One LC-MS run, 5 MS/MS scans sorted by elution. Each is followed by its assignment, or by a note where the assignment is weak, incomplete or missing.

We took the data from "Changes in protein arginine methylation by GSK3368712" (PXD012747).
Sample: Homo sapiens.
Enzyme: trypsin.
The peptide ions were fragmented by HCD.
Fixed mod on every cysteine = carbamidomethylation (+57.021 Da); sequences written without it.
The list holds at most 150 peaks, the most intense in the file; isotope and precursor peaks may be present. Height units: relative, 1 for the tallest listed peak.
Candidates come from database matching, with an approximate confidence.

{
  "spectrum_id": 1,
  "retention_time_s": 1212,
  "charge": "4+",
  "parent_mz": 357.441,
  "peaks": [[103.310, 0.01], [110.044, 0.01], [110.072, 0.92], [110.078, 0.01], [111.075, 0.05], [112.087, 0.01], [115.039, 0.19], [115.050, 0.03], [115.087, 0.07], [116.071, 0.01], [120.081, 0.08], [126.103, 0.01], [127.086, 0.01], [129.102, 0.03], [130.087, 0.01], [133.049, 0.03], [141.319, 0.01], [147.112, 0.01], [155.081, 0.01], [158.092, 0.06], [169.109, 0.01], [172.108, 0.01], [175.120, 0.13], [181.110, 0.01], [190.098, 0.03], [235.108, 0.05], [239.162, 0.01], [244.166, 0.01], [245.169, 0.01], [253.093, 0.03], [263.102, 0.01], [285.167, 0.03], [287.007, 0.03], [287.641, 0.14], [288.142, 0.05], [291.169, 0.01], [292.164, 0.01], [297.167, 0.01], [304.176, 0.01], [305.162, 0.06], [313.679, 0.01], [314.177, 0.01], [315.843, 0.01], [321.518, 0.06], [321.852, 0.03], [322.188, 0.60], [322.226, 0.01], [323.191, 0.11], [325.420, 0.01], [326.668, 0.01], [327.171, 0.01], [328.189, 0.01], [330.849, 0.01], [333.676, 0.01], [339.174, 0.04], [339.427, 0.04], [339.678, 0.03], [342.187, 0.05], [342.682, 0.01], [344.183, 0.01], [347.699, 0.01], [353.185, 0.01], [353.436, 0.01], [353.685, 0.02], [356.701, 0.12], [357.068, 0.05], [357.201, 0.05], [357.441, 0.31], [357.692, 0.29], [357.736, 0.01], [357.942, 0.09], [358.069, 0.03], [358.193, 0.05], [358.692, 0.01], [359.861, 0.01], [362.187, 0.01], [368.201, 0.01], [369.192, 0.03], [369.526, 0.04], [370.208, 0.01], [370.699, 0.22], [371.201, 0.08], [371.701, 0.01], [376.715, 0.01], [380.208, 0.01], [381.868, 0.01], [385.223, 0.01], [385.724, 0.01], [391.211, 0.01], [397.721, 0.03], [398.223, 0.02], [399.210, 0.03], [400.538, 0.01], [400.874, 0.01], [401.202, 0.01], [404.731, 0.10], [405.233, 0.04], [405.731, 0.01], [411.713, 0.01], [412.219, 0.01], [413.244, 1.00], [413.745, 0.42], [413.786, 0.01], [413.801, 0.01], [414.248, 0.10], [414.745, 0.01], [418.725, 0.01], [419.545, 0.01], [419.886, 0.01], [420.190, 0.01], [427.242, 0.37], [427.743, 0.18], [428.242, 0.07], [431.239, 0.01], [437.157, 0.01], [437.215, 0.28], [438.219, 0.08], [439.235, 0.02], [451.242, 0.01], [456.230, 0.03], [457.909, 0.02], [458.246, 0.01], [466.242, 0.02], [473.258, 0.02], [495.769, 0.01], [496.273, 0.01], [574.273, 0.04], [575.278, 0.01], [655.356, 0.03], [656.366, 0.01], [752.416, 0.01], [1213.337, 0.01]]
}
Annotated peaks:
175.12 y1 +R
322.19 y2 +F
437.22 y3 +D
574.27 y4 +H
287.64 y4^2
344.18 y5^2 +L
401.20 y7^2 +GG
313.68 b7^2
342.19 b8^2 +G
370.70 b9^2 +G
427.24 b10^2 +L
285.17 b10^3
495.77 b11^2 +H
330.85 b11^3
369.19 b12^3 +D
158.09 y1-NH3
304.18 y2-H2O
305.16 y2-NH3
420.19 y3-NH3
339.17 b4-NH3
333.68 b8-NH3^2
362.19 b9-NH3^2
418.73 b10-NH3^2
353.19 precursor-NH3^4
357.44 precursor^4
115.05 internal-GG
235.11 internal-DF-CO
253.09 internal-HD
263.10 internal-DF
110.07 immonium H
112.09 immonium R-NH3
120.08 immonium F
111.08 immonium H iso1
288.14 y4^2 iso1
323.19 y2 iso1
353.44 precursor-NH3^4 iso1
357.69 precursor^4 iso1
357.94 precursor^4 iso2
358.19 precursor^4 iso3
369.53 b12^3 iso1
371.20 b9^2 iso1
371.70 b9^2 iso2
427.74 b10^2 iso1
428.24 b10^2 iso2
438.22 y3 iso1
496.27 b11^2 iso1
575.28 y4 iso1
Proposed peptides: {"R[+28.0313]GGGGGRGGLHDFR": "45%", "RGGGGGR[+28.0313]GGLHDFR": "40%"}
Positional isomers that this scan does not fully resolve.

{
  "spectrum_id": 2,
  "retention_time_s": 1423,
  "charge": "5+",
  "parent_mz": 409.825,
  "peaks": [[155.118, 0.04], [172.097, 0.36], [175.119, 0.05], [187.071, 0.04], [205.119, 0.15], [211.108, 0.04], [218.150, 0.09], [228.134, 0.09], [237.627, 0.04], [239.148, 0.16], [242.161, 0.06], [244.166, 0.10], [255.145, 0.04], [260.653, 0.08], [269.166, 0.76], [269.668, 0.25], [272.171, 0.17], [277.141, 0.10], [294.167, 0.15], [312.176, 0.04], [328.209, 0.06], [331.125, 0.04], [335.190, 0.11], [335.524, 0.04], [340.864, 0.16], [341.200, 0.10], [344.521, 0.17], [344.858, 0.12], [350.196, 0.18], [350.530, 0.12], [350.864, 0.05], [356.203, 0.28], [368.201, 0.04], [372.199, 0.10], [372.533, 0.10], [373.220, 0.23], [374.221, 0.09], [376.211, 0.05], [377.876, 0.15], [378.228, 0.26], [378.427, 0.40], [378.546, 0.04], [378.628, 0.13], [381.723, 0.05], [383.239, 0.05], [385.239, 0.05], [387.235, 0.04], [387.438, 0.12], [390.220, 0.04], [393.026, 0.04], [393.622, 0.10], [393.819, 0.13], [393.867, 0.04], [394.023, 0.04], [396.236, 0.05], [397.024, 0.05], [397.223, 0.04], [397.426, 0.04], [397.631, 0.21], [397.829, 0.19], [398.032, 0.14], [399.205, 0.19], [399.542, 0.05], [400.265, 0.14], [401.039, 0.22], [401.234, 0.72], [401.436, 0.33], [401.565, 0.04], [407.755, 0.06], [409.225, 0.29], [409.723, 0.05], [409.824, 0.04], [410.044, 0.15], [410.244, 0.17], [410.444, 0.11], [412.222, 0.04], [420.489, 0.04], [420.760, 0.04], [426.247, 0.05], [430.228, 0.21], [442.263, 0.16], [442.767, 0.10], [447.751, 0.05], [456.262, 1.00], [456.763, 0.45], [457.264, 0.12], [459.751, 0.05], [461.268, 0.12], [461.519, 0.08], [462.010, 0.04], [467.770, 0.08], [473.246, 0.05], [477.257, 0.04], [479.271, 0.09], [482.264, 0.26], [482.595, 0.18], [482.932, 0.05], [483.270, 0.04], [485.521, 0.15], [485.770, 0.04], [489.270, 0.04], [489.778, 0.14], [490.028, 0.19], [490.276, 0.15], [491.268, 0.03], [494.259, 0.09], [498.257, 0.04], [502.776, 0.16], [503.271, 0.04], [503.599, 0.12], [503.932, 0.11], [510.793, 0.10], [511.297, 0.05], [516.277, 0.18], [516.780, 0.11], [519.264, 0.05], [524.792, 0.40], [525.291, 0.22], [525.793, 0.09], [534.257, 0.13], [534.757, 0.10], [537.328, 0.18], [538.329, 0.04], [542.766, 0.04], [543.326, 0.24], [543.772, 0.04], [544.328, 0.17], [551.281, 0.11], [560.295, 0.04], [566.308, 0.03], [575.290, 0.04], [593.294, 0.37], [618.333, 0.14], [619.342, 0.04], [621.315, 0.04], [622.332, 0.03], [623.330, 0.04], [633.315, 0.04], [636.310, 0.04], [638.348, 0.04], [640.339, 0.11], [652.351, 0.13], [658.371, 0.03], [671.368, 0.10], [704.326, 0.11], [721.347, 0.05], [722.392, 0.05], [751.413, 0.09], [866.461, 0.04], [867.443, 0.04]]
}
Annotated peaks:
244.17 y2 +PK
400.27 y3 +R
537.33 y4 +H
269.17 y4^2
652.35 y5 +D
751.41 y6 +V
376.21 y6^2
356.20 b4
456.26 b9^2
524.79 b10^2 +H
350.20 b10^3
399.21 b11^3 +M[+15.9949]
503.60 b14^3 +VVD
383.24 y3-NH3
260.65 y4-NH3^2
447.75 b9-NH3^2
516.28 b10-NH3^2
328.21 a4
397.02 precursor-CH4SO^5
409.82 precursor^5
269.67 y4^2 iso1
350.53 b10^3 iso1
350.86 b10^3 iso2
397.22 precursor-CH4SO^5 iso1
397.43 precursor-CH4SO^5 iso2
399.54 b11^3 iso1
456.76 b9^2 iso1
457.26 b9^2 iso2
503.93 b14^3 iso1
516.78 b10-NH3^2 iso1
525.29 b10^2 iso1
525.79 b10^2 iso2
538.33 y4 iso1
Proposed peptides: {"GGR[+28.0313]GR[+28.0313]GSLNHM[+15.9949]VVDHRPK": "80%"}

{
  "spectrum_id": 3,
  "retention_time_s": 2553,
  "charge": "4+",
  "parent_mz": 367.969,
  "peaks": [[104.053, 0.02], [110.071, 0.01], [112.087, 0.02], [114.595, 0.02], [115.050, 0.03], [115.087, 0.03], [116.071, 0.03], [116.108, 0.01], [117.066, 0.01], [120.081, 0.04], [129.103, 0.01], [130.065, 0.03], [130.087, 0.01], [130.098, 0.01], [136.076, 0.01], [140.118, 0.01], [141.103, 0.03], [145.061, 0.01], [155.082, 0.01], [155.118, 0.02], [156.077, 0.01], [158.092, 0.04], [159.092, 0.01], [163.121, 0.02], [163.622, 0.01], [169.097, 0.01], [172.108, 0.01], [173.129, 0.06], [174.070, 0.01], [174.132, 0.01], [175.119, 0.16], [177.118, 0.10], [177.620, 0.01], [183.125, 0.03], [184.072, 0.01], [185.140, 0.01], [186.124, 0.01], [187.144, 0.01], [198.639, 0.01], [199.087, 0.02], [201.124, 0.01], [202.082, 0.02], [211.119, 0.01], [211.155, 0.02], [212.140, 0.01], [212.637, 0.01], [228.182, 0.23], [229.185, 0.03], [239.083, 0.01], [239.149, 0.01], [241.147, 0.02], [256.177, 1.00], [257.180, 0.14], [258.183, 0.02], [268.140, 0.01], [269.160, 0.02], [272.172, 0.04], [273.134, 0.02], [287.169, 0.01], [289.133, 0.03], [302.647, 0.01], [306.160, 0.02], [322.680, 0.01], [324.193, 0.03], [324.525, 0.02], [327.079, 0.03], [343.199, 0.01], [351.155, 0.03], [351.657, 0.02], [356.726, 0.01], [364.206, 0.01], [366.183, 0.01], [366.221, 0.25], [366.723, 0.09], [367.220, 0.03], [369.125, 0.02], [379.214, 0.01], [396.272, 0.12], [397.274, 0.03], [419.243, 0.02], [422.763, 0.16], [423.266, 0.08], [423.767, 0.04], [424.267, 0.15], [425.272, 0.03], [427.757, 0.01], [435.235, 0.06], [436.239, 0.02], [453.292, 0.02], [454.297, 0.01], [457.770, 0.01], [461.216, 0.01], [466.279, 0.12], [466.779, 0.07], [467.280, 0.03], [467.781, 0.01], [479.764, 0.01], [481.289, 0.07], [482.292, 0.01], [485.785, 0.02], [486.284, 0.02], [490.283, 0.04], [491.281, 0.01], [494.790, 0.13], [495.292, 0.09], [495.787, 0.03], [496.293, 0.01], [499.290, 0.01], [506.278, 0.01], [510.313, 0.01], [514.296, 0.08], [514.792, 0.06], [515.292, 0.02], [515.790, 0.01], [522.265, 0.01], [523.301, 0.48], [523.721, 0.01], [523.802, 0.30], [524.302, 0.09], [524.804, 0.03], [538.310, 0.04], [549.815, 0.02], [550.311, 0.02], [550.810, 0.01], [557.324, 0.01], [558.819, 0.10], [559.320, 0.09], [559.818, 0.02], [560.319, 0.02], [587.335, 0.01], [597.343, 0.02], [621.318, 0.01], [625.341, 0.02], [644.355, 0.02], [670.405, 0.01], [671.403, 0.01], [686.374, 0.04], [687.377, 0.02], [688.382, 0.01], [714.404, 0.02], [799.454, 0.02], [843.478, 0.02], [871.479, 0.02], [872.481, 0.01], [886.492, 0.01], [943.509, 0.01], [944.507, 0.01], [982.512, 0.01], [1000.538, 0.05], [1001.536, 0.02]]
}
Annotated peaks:
175.12 y1 +R
306.16 y2 +M
419.24 y3 +L
490.28 y4 +A
366.22 y6^2 +GR[+28.0313]
422.76 y7^2 +L
466.28 y8^2 +S
494.79 y9^2 +G
523.30 y10^2 +G
558.82 y11^2 +A
256.18 b2 +R[+28.0313]A
177.12 b3^2 +P
424.27 b4 +A
212.64 b4^2
481.29 b5 +G
241.15 b5^2
538.31 b6 +G
625.34 b7 +S
158.09 y1-NH3
289.13 y2-NH3
714.40 y6-NH3
457.77 y8-NH3^2
485.79 y9-H2O^2
514.30 y10-H2O^2
549.82 y11-H2O^2
239.15 b2-NH3
120.08 b2-NH3^2
228.18 a2
396.27 a4
453.29 a5
510.31 a6
597.34 a7
115.05 internal-GG
117.07 internal-GS-CO
141.10 internal-AP-CO
145.06 internal-GS
169.10 internal-AP
173.13 internal-SL-CO
184.07 internal-GGS-H2O
201.12 internal-SL
202.08 internal-GGS
104.05 immonium M
112.09 immonium R-NH3
174.13 internal-SL-CO iso1
177.62 b3^2 iso1
229.19 a2 iso1
257.18 b2 iso1
258.18 b2 iso2
366.72 y6^2 iso1
397.27 a4 iso1
423.27 y7^2 iso1
423.77 y7^2 iso2
425.27 b4 iso1
454.30 a5 iso1
466.78 y8^2 iso1
467.28 y8^2 iso2
467.78 y8^2 iso3
482.29 b5 iso1
486.28 y9-H2O^2 iso1
495.29 y9^2 iso1
514.79 y10-H2O^2 iso1
515.29 y10-H2O^2 iso2
515.79 y10-H2O^2 iso3
523.80 y10^2 iso1
524.30 y10^2 iso2
524.80 y10^2 iso3
559.32 y11^2 iso1
559.82 y11^2 iso2
560.32 y11^2 iso3
Proposed peptides: {"R[+28.0313]APAGGSLGR[+28.0313]ALMR": "90%"}
Share of listed intensity explained: 82% | Backbone bonds with an ion: 11 of 13 | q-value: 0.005

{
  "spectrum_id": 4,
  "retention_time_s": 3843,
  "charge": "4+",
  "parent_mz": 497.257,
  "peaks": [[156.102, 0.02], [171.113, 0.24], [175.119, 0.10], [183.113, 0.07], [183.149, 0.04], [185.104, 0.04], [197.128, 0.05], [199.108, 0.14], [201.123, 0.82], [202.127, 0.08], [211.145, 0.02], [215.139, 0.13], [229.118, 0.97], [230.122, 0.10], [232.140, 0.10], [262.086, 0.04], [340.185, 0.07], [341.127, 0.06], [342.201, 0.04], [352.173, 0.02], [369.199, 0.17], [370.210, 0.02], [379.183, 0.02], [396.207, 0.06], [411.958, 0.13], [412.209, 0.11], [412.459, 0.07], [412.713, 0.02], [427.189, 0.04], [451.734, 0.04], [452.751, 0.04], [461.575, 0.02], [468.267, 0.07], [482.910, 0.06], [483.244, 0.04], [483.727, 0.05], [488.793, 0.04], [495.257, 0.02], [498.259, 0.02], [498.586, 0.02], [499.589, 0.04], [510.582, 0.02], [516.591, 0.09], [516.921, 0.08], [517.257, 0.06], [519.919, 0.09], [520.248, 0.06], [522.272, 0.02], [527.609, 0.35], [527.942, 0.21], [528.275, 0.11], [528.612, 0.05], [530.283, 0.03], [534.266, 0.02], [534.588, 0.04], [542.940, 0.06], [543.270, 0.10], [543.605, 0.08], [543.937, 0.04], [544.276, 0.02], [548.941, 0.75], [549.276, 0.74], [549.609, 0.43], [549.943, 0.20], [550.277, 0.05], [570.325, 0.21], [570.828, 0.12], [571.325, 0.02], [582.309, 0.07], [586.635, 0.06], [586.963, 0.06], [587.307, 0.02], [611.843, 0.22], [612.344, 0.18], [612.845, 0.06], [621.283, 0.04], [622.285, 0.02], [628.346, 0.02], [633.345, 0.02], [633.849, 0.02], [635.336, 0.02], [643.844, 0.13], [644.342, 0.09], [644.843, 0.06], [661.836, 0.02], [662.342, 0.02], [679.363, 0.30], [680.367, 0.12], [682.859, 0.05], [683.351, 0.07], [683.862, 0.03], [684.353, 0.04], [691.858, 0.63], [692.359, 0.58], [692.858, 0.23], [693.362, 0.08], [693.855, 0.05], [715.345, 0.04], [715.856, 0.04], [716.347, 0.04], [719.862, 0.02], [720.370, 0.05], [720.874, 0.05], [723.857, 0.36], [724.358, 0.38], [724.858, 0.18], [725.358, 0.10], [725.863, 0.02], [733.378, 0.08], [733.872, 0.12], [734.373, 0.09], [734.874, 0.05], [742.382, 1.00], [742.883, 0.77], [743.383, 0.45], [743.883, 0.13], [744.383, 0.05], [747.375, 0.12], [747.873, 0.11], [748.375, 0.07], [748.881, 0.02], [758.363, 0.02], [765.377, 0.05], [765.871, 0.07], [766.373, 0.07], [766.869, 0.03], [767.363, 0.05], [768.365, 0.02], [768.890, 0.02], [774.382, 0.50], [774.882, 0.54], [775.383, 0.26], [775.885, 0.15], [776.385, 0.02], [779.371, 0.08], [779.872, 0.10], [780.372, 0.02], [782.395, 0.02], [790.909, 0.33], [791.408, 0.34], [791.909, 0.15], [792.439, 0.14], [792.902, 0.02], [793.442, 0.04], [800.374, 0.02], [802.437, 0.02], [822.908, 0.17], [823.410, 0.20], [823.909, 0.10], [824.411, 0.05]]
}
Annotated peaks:
175.12 y1 +R
232.14 y2 +G
369.20 y3 +H
185.10 y3^2
468.27 y4 +V
582.31 y5 +N
679.36 y6 +P
340.19 y6^2
488.79 y8^2 +R[+28.0313]L
570.33 y9^2 +Y
643.84 y10^2 +M[+15.9949]
723.86 y11^2 +C
482.91 y11^3
774.38 y12^2 +T
516.59 y12^3
822.91 y13^2 +P
548.94 y13^3
411.96 y13^4
586.64 y14^3 +L
229.12 b2 +VE
342.20 b3 +L
352.17 y3-NH3
662.34 y6-NH3
611.84 y10-CH4SO^2
691.86 y11-CH4SO^2
715.35 y11-NH3^2
742.38 y12-CH4SO^2
765.38 y12-H2O^2
765.87 y12-NH3^2
790.91 y13-CH4SO^2
201.12 a2
171.11 internal-PT-CO
183.15 internal-LP-CO
199.11 internal-PT
211.15 internal-LP
262.09 internal-TC
202.13 a2 iso1
230.12 b2 iso1
412.21 y13^4 iso1
412.46 y13^4 iso2
412.71 y13^4 iso3
483.24 y11^3 iso1
516.92 y12^3 iso1
517.26 y12^3 iso2
549.28 y13^3 iso1
549.61 y13^3 iso2
549.94 y13^3 iso3
570.83 y9^2 iso1
571.33 y9^2 iso2
612.34 y10-CH4SO^2 iso1
612.85 y10-CH4SO^2 iso2
644.34 y10^2 iso1
644.84 y10^2 iso2
680.37 y6 iso1
692.36 y11-CH4SO^2 iso1
692.86 y11-CH4SO^2 iso2
693.36 y11-CH4SO^2 iso3
724.36 y11^2 iso1
724.86 y11^2 iso2
725.36 y11^2 iso3
742.88 y12-CH4SO^2 iso1
743.38 y12-CH4SO^2 iso2
743.88 y12-CH4SO^2 iso3
766.37 y12-NH3^2 iso1
766.87 y12-NH3^2 iso2
774.88 y12^2 iso1
775.38 y12^2 iso2
775.89 y12^2 iso3
791.41 y13-CH4SO^2 iso1
791.91 y13-CH4SO^2 iso2
823.41 y13^2 iso1
823.91 y13^2 iso2
824.41 y13^2 iso3
Proposed peptides: {"VELPTCM[+15.9949]YR[+28.0313]LPNVHGR": "90%"}
Share of listed intensity explained: 79% | Backbone bonds with an ion: 13 of 15 | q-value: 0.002

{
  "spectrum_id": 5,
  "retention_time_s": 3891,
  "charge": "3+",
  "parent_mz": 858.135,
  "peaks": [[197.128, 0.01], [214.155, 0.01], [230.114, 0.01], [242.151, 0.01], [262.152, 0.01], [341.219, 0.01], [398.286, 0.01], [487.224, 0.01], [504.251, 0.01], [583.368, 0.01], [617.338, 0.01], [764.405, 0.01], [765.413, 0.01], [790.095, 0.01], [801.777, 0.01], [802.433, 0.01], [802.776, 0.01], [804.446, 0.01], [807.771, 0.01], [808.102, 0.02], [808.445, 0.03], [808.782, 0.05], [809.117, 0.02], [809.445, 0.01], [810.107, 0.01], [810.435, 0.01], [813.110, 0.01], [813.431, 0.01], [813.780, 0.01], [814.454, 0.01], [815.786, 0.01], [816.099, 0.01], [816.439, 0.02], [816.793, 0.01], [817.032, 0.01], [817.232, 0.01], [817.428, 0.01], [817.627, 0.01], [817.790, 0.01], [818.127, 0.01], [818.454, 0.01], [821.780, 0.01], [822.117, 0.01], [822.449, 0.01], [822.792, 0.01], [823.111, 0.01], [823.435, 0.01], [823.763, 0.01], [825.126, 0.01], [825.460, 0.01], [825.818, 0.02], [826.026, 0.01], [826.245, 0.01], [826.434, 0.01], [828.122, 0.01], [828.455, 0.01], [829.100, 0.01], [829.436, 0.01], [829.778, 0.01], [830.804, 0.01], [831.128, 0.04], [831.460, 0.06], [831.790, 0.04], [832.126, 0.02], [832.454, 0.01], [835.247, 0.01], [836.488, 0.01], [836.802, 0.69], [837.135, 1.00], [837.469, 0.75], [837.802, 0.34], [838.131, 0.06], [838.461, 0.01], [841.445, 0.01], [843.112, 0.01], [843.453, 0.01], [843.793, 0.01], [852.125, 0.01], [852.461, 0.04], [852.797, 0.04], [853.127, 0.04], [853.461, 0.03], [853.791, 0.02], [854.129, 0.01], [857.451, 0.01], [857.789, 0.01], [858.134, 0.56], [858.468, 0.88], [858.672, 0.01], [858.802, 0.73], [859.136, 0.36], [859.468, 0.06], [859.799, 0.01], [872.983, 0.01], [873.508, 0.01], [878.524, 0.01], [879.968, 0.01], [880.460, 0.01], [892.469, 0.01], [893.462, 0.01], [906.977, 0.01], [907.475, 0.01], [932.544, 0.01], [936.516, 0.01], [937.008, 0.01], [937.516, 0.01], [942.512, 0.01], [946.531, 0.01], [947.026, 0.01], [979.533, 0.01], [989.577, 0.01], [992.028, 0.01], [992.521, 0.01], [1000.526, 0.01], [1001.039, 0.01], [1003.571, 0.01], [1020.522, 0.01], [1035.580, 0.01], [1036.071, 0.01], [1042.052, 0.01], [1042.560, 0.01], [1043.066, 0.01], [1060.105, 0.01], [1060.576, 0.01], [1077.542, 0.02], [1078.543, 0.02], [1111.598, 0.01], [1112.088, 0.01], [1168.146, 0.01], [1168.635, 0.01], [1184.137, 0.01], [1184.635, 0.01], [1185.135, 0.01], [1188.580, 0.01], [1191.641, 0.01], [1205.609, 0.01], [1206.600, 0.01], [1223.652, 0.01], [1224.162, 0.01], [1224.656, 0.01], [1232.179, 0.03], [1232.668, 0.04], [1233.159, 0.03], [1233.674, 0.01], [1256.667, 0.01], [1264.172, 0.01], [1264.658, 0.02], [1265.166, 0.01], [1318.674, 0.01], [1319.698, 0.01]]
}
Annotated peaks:
262.15 y2 +SR
504.25 y4 +NQ
617.34 y5 +L
764.41 y6 +F
892.47 y7 +Q
1020.52 y8 +Q
1077.54 y9 +G
1205.61 y10 +Q
1318.67 y11 +L
879.97 y14^2 +QQR[+28.0313]
936.52 y15^2 +L
1000.53 y16^2 +Q
242.15 b2 +QL
814.45 b6
942.51 b7 +Q
487.22 y4-NH3
1188.58 y10-NH3
992.03 y16-NH3^2
878.52 b7-CH4SO
214.16 a2
398.29 a3
836.80 precursor-CH4SO^3
852.13 precursor-H2O^3
852.46 precursor-NH3^3
858.13 precursor^3
765.41 y6 iso1
837.14 precursor-CH4SO^3 iso1
837.47 precursor-CH4SO^3 iso2
837.80 precursor-CH4SO^3 iso3
852.80 precursor-NH3^3 iso1
853.13 precursor-NH3^3 iso2
853.46 precursor-NH3^3 iso3
858.47 precursor^3 iso1
858.80 precursor^3 iso2
859.14 precursor^3 iso3
992.52 y16-NH3^2 iso1
1078.54 y9 iso1
Proposed peptides: {"QLR[+28.0313]M[+15.9949]QLQQR[+28.0313]LQGQQFLNQSR": "35%"}